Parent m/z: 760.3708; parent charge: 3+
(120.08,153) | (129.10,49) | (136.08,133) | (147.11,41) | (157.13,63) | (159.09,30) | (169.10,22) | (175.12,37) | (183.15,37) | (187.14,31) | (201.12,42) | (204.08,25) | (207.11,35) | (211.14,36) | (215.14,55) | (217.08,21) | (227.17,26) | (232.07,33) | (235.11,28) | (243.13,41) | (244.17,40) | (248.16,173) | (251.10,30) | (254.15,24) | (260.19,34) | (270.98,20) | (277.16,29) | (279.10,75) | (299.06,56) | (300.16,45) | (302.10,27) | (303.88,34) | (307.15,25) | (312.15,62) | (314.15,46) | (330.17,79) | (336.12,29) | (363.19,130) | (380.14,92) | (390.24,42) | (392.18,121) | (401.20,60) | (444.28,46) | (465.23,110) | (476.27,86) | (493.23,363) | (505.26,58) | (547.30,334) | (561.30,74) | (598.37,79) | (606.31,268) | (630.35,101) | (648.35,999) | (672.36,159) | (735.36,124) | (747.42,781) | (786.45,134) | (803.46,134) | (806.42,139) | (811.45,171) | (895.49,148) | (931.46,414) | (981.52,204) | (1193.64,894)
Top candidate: LTDYLIEGDYDSFVTALDTK (99%)
Mods: none; Formula: C103H155N21O37; Calculated monoisotopic mass: 2278.0893 Da; Explained intensity: 60%; Cleavages seen: 12 of 19; From protein: WW domain-containing protein (PPAR00522_LOCUS7118, A0A7S0UVU5); Order taken from the database: L1-T2, I6-D11, S12-F13
Assignments: 147.11 y1, 248.16 y2, 363.19 y3, 476.27 y4, 547.30 y5, 648.35 y6, 747.42 y7, 981.52 y9, 215.14 b2, 330.17 b3, 493.23 b4, 606.31 b5, 129.10 y1-18, 630.35 y6-18, 312.15 b3-18, 187.14 a2, 465.23 a4, 201.12 int(VT), 207.11 int(SF-28), 217.08 int(TD), 227.17 int(LI), 235.11 int(SF), 243.13 int(IE), 251.10 int(DY-28), 277.16 int(YL), 279.10 int(DY), 302.10 int(EGD), 336.12 int(GDY), 380.14 int(TDY), 392.18 int(DYL), 401.20 int(TALD), 120.08 imm F, 136.08 imm Y

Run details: The sample originates from Polytomella sp. SAG 198.80. Sample conditions: strain: SAG 198.80; material: cells; medium: HBP medium with butyrate (1 gC/L); time: exponential growth phase. The sample was digested using trypsin. Measured on Q Exactive HF.